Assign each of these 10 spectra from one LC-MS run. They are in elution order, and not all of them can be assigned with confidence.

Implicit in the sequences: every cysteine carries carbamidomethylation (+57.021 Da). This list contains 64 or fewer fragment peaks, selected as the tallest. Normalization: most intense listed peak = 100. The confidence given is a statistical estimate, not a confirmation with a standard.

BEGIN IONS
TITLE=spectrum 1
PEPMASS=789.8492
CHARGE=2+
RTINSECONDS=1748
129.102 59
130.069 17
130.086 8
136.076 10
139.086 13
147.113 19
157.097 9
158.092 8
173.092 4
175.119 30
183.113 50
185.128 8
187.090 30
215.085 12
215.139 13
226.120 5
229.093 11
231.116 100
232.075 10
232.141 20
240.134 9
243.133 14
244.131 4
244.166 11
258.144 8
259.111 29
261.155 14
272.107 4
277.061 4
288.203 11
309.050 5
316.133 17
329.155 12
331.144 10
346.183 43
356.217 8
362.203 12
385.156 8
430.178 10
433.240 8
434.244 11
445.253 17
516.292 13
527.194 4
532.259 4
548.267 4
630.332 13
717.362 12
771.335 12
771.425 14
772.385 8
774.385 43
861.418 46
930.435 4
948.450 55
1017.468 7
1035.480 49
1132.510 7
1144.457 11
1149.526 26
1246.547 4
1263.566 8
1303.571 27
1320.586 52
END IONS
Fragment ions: y1-NH3+ = 158.09; y1+ = 175.12; internal NN = 229.09; a2+ = 231.12; y2+ = 232.14; b2+ = 259.11; b3+ = 316.13; y3-NH3+ = 329.16; y3+ = 346.18; b4+ = 430.18; y4+ = 445.25; y5+ = 516.29; b5-NH3+ = 527.19; y6+ = 630.33; y7+ = 717.36; y8+ = 774.39; y9+ = 861.42; y10-H2O+ = 930.44; y10+ = 948.45; y11-H2O+ = 1017.47; y11+ = 1035.48; y12-NH3+ = 1132.51; y12+ = 1149.53; y13-NH3+ = 1246.55; y13+ = 1263.57; y14-NH3+ = 1303.57; y14+ = 1320.59
What it could be:
#1 [Delta:H(2)C(2)]-TMGNNSSSGSNAVNGR	tentative

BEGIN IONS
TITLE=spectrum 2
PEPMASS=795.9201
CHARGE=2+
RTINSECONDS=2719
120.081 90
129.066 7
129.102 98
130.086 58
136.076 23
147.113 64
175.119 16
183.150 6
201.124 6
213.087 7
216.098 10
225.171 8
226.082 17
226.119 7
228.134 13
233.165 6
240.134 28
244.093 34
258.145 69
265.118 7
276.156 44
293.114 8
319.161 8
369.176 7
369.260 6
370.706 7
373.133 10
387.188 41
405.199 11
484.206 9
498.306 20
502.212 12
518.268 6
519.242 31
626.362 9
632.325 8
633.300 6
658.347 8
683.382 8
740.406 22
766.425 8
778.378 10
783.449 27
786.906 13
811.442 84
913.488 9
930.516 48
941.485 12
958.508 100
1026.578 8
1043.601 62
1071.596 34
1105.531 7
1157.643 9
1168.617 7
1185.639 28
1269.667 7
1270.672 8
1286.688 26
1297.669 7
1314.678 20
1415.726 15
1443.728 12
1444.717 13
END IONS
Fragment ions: immonium F = 120.08; internal GA = 129.07; y1-H2O+ = 129.10; y1-NH3+ = 130.09; y1+ = 147.11; internal NE-CO = 216.10; internal NE-H2O = 226.08; internal IN = 228.13; internal NE = 244.09; y2-H2O+ = 258.15; y2+ = 276.16; b3+ = 369.26; b7++ = 370.71; internal NEE = 373.13; y3-H2O+ = 387.19; y3+ = 405.20; b4+ = 498.31; y4-NH3+ = 502.21; y4+ = 519.24; b5+ = 626.36; y5+ = 632.33; b6+ = 683.38; b7+ = 740.41; a8+ = 783.45; prec-NH3++ = 786.91; b8+ = 811.44; a9+ = 930.52; b9-NH3+ = 941.49; b9+ = 958.51; a10+ = 1043.60; b10+ = 1071.60; a11+ = 1157.64; b11-NH3+ = 1168.62; b11+ = 1185.64; a12+ = 1286.69; b12+ = 1314.68; y13-H2O+ = 1415.73; b13+ = 1443.73
What it could be:
#1 RLVEQGGAFINEEK via the M+1 peak	firm
Calculated mass: 1588.8209 Da
Intensity explained: 83%
Backbone bonds with an ion: 11 of 13
Source protein: Tyrosine--tRNA ligase (tyrS, Q73PD8)
Location: 359-372
Order not shown by the fragments: R1-V3

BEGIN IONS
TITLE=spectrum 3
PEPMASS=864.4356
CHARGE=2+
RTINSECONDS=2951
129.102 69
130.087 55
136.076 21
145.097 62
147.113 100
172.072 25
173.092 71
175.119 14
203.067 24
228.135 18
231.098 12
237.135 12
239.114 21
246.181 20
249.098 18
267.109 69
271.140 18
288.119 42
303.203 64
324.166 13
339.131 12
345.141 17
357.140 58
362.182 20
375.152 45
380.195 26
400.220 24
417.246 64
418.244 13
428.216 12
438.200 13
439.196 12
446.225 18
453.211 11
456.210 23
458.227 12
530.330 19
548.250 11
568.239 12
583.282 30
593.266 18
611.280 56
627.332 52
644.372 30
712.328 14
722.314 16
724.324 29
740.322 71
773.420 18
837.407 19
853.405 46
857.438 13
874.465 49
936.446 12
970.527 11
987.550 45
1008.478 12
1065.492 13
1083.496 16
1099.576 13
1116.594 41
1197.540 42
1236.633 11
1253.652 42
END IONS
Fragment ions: y1-H2O+ = 129.10; y1-NH3+ = 130.09; a2+ = 145.10; y1+ = 147.11; internal NG = 172.07; b2+ = 173.09; internal DS = 203.07; internal NI = 228.14; internal TE = 231.10; internal VH = 237.14; internal HE-CO = 239.11; y2+ = 246.18; internal HE-H2O = 249.10; internal HE = 267.11; internal NGV = 271.14; b3+ = 288.12; y3+ = 303.20; internal SVH = 324.17; internal TEN = 345.14; b4-H2O+ = 357.14; internal HEI-H2O = 362.18; b4+ = 375.15; internal HEI = 380.20; y4-NH3+ = 400.22; y4+ = 417.25; internal DSVH = 439.20; internal SVHE = 453.21; b5-H2O+ = 456.21; internal ITEN = 458.23; y5+ = 530.33; a6+ = 583.28; b6-H2O+ = 593.27; b6+ = 611.28; y11++ = 627.33; y6+ = 644.37; a7+ = 712.33; b7-H2O+ = 722.31; b7+ = 740.32; y7+ = 773.42; b8+ = 853.41; y8-NH3+ = 857.44; y8+ = 874.47; b9-H2O+ = 936.45; y9-NH3+ = 970.53; y9+ = 987.55; b10-H2O+ = 1065.49; b10+ = 1083.50; y10+ = 1116.59; b11+ = 1197.54; y11-NH3+ = 1236.63; y11+ = 1253.65
What it could be:
#1 TADSVHEITENINGVK via the M+1 peak	firm
Calculated mass: 1725.8533 Da
Intensity explained: 89%
Backbone bonds with an ion: 14 of 15
Source protein: Methyl-accepting chemotaxis protein, putative (TDE_1284, Q73N71)
Location: 397-412
Order not shown by the fragments: T1-A2

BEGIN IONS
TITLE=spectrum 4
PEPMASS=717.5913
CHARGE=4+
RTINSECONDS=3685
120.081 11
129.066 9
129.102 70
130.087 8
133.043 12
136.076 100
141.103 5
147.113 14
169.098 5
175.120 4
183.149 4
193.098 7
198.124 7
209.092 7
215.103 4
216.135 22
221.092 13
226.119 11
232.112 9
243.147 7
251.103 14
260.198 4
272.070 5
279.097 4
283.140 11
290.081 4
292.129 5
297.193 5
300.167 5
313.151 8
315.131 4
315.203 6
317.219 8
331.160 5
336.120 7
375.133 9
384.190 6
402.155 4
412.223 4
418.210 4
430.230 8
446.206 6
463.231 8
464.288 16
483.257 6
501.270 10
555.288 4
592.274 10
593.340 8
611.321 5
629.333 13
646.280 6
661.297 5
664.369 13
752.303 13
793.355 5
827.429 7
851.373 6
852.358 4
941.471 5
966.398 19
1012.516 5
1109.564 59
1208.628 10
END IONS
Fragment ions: immonium F = 120.08; internal GA = 129.07; y1-H2O+ = 129.10; y1-NH3+ = 130.09; immonium C(cam) = 133.04; immonium Y = 136.08; internal PA-CO = 141.10; y1+ = 147.11; internal PA = 169.10; internal GY-CO = 193.10; internal SK-H2O = 198.12; internal VD = 215.10; internal SK = 216.14; internal GY = 221.09; b2-NH3+ = 226.12; b2+ = 243.15; internal DY-CO = 251.10; y2+ = 260.20; internal EC-H2O = 272.07; internal DY = 279.10; b3-NH3+ = 283.14; internal EC = 290.08; internal YGA = 292.13; internal SKV-H2O = 297.19; b3+ = 300.17; internal DSK-H2O = 313.15; internal GAAD = 315.13; internal SKV = 315.20; y3+ = 317.22; internal DSK = 331.16; internal DYG = 336.12; internal CVD = 375.13; internal DSKV = 430.23; b4-NH3+ = 446.21; b4+ = 463.23; y4+ = 464.29; y10++ = 555.29; b5+ = 592.27; internal PANYAE = 646.28; y6+ = 664.37; b6+ = 752.30; y7+ = 827.43; b7+ = 851.37; y8+ = 941.47; b8+ = 966.40; y9+ = 1012.52; y10+ = 1109.56; y11+ = 1208.63
What it could be:
#1 NKGYECVDYGAADSKVPANYAEFGLK via the M+1 peak	firm
Calculated mass: 2865.3280 Da
Intensity explained: 86%
Backbone bonds with an ion: 17 of 25
Source protein: Ribose 5-phosphate isomerase B (rpiB, Q73QU1)
Location: 24-49
Order not shown by the fragments: N1-K2, Y9-K15, A21-E22

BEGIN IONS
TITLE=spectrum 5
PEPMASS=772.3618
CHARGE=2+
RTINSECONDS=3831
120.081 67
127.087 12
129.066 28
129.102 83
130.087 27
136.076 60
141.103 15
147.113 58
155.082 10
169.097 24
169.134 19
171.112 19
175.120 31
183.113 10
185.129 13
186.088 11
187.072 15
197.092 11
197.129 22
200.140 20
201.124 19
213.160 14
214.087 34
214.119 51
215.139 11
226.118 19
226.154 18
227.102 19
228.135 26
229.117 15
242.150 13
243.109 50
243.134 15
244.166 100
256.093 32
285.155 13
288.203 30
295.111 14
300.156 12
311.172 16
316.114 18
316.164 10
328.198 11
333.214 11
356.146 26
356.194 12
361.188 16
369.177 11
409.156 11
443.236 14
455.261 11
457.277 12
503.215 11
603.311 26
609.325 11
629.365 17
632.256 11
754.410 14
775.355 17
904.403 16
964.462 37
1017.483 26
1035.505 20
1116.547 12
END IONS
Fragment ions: immonium F = 120.08; y1-H2O+ = 129.10; y1-NH3+ = 130.09; y1+ = 147.11; b2-NH3+ = 197.09; b2+ = 214.12; y3+ = 333.21; internal PEE = 356.15; b3+ = 361.19; internal NFM[Oxidation] = 409.16; internal PEEF = 503.22; y5+ = 609.33; internal PEEFE = 632.26; y8+ = 964.46; y9-H2O+ = 1017.48; y9+ = 1035.51
What it could be:
#1 VNFM[Oxidation]APEEFESVK via the M+1 peak	firm
Calculated mass: 1541.7072 Da
Intensity explained: 33%
Backbone bonds with an ion: 7 of 12
Source protein: Chromosome partition protein Smc (smc, Q73ML2)
Location: 732-744
Order not shown by the fragments: V1-N2, P6-E8, F9-E10, S11-V12

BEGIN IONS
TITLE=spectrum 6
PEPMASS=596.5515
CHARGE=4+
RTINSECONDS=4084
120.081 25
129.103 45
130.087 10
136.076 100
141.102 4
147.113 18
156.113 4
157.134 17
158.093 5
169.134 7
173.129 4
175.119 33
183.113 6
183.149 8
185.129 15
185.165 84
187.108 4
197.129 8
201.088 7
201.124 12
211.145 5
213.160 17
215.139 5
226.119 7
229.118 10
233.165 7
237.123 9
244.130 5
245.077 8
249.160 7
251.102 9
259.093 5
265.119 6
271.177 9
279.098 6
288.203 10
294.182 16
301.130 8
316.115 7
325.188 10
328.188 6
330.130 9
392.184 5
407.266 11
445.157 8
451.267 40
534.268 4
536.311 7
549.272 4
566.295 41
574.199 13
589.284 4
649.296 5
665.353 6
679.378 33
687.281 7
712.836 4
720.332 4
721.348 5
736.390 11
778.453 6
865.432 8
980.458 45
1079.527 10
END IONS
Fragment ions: immonium Y = 136.08; y1-NH3+ = 158.09; y1+ = 175.12; a2+ = 201.12; b2+ = 229.12; y2-NH3+ = 271.18; y2+ = 288.20; internal VLD = 328.19; internal LDY = 392.18; y3+ = 451.27; y4-NH3+ = 549.27; y4+ = 566.30; b9++ = 589.28; y5+ = 679.38; b11-NH3++ = 712.84; b11++ = 721.35; y6+ = 778.45
What it could be:
#1 LDKNDKYHYTYYVLDYIR via the M+1 peak	firm
Calculated mass: 2381.1692 Da
Intensity explained: 37%
Backbone bonds with an ion: 9 of 17
Source protein: Lipoprotein (TDE_0419, Q73QM4)
Location: 185-202
Order not shown by the fragments: L1-D2, K3-Y9, T10-Y11

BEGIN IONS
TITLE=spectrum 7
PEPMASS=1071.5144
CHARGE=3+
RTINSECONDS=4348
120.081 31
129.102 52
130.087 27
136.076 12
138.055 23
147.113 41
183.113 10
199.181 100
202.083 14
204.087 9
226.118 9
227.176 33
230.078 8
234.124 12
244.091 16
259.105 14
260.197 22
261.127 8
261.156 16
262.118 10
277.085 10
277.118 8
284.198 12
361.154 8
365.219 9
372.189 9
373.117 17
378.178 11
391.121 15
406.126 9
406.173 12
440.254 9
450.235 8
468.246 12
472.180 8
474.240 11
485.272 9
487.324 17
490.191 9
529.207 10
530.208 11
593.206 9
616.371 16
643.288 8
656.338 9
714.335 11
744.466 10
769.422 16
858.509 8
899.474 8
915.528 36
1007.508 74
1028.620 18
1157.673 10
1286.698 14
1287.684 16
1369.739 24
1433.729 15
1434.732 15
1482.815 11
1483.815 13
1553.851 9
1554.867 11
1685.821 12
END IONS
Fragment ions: immonium F = 120.08; y1-H2O+ = 129.10; y1-NH3+ = 130.09; y1+ = 147.11; a2+ = 199.18; internal SN = 202.08; b2+ = 227.18; internal ND = 230.08; internal NF-CO = 234.12; internal EN = 244.09; internal GSN = 259.11; y2+ = 260.20; internal IM[Oxidation] = 261.13; internal NF = 262.12; internal M[Oxidation]E = 277.09; internal FE = 277.12; b3+ = 284.20; internal NKE = 372.19; internal M[Oxidation]EE = 406.13; internal GSNF = 406.17; b5-NH3+ = 468.25; b5+ = 485.27; y4+ = 487.32; y5+ = 616.37; y6+ = 744.47; y7+ = 858.51; y8+ = 915.53; y9+ = 1028.62; y11+ = 1286.70; y12-CH4SO+ = 1369.74; y12+ = 1433.73; y12+ 13C = 1434.73; y13-CH4SO+ = 1482.82; y13-CH4SO+ 13C = 1483.82; y14-CH4SO+ = 1553.85; y14-CH4SO+ 13C = 1554.87
What it could be:
#1 IIGSNFENDNSEDSAAIM[Oxidation]EELGNKENLIK via the M+2 peak	good
Calculated mass: 3209.5034 Da
Intensity explained: 65%
Backbone bonds with an ion: 13 of 28
Source protein: Methyl-accepting chemotaxis protein (TDE_0072, Q73RL6)
Location: 235-263
Order not shown by the fragments: S4-N5, F6-I17, N26-L27

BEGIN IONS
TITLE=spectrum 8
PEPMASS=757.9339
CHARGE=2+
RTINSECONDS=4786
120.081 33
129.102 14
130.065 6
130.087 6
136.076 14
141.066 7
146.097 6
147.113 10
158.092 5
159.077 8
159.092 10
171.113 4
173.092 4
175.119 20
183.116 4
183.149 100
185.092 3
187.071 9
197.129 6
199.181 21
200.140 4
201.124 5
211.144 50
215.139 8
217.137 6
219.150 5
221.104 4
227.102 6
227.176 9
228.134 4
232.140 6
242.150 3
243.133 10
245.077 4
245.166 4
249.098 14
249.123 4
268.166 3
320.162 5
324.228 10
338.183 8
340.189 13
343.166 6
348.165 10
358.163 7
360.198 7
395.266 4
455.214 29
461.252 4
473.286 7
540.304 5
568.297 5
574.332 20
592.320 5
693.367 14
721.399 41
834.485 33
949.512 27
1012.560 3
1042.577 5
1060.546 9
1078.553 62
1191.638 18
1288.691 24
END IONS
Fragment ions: immonium F = 120.08; y1-NH3+ = 158.09; y1+ = 175.12; internal LP-CO = 183.15; internal TI-H2O = 197.13; a2+ = 199.18; internal LP = 211.14; internal TI = 215.14; b2+ = 227.18; y2+ = 232.14; internal IQ = 242.15; internal IE = 243.13; internal ED = 245.08; internal FT = 249.12; b3+ = 324.23; internal PIE = 340.19; internal IED = 358.16; y3+ = 360.20; internal PIED = 455.21; y4+ = 473.29; internal PIEDI = 568.30; y5+ = 574.33; y6+ = 721.40; y7+ = 834.49; y8+ = 949.51; b9+ = 1042.58; y9-H2O+ = 1060.55; y9+ = 1078.55; y10+ = 1191.64; y11+ = 1288.69
What it could be:
#1 LLPIEDIFTIQGR	firm
Calculated mass: 1513.8504 Da
Intensity explained: 73%
Backbone bonds with an ion: 11 of 12
Source protein: Elongation factor Tu (tuf, Q73PN3)
Location: 213-225
Peptide ends: one end was not made by the enzyme
Order not shown by the fragments: none

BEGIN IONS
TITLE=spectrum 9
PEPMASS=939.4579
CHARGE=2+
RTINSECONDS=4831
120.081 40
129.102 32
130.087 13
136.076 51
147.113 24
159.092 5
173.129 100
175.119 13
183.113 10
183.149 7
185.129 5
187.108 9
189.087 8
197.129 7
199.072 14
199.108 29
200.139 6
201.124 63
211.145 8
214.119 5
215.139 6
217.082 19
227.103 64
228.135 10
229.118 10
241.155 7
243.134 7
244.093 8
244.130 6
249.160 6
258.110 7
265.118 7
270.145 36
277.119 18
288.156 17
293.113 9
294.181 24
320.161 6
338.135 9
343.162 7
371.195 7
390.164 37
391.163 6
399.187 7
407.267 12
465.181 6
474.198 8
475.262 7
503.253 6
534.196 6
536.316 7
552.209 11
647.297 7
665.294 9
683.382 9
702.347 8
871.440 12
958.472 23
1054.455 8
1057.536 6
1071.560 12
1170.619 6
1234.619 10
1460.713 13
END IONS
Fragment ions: immonium F = 120.08; y1-H2O+ = 129.10; y1-NH3+ = 130.09; immonium Y = 136.08; y1+ = 147.11; a2+ = 173.13; b2-H2O+ = 183.11; internal SE-CO = 189.09; internal SE-H2O = 199.07; internal EP-CO = 199.11; b2+ = 201.12; internal EI-CO = 215.14; internal SE = 217.08; internal EP = 227.10; internal EI = 243.13; internal EY-CO = 265.12; b3-H2O+ = 270.15; internal FE = 277.12; b3+ = 288.16; internal EY = 293.11; y2+ = 294.18; internal PEY = 390.16; b4-H2O+ = 399.19; y3+ = 407.27; internal GMFE = 465.18; internal PEYL = 503.25; y4+ = 536.32; y5+ = 683.38; y7+ = 871.44; y8+ = 958.47; y9+ = 1071.56; y10+ = 1234.62; y12+ = 1460.71
What it could be:
#1 SLSEPEYLSGMFEIFK via the M+1 peak	firm
Calculated mass: 1875.8965 Da
Intensity explained: 76%
Backbone bonds with an ion: 12 of 15
Source protein: 3-dehydroquinate synthase (TDE_0104, Q73RI4)
Location: 161-176
Order not shown by the fragments: S1-L2, P5-E6, G10-M11

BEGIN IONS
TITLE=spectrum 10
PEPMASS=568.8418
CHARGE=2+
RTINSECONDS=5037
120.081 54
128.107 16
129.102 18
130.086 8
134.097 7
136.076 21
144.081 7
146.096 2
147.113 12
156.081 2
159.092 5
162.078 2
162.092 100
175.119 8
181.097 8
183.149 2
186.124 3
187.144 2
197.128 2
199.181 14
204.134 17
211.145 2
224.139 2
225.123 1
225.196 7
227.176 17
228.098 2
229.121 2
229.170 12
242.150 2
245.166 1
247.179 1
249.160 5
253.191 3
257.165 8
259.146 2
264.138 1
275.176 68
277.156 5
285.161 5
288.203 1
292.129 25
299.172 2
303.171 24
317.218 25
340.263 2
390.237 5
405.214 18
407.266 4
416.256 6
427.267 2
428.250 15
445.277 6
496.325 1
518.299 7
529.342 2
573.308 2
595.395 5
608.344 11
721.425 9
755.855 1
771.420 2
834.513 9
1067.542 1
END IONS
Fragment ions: immonium F = 120.08; y1-H2O+ = 129.10; y1-NH3+ = 130.09; immonium Y = 136.08; y1+ = 147.11; a1+ = 162.09; y2-H2O+ = 186.12; internal LL-CO = 199.18; y2+ = 204.13; internal LL = 227.18; internal QL = 242.15; internal LY-CO = 249.16; a2+ = 275.18; internal LY = 277.16; b2-H2O+ = 285.16; internal YQ = 292.13; internal QLG = 299.17; b2+ = 303.17; y3+ = 317.22; internal LLL = 340.26; internal LLY = 390.24; internal LYQ = 405.21; b3+ = 416.26; y4-H2O+ = 427.27; y4-NH3+ = 428.25; y4+ = 445.28; internal LLYQ = 518.30; b4+ = 529.34; y5+ = 608.34; y6+ = 721.43; y7+ = 834.51
What it could be:
#1 [Acetyl]-FLLLYQLGK	good
Calculated mass: 1135.6641 Da
Intensity explained: 81%
Backbone bonds with an ion: 7 of 8
Source protein: VWFA domain-containing protein (TDE_2694, Q73J82)
Location: 96-104
Order not shown by the fragments: F1-L2

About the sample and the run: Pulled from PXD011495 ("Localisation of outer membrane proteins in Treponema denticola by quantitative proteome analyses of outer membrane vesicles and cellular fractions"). Organism: Treponema denticola ATCC 35405. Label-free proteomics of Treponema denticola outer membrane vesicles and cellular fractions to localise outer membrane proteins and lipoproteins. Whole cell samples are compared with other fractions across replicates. Recorded for this sample: strain: ATCC 35405. The protein sample was treated with trypsin for digestion. Acquisition details: instrument Q Exactive, fragmentation HCD.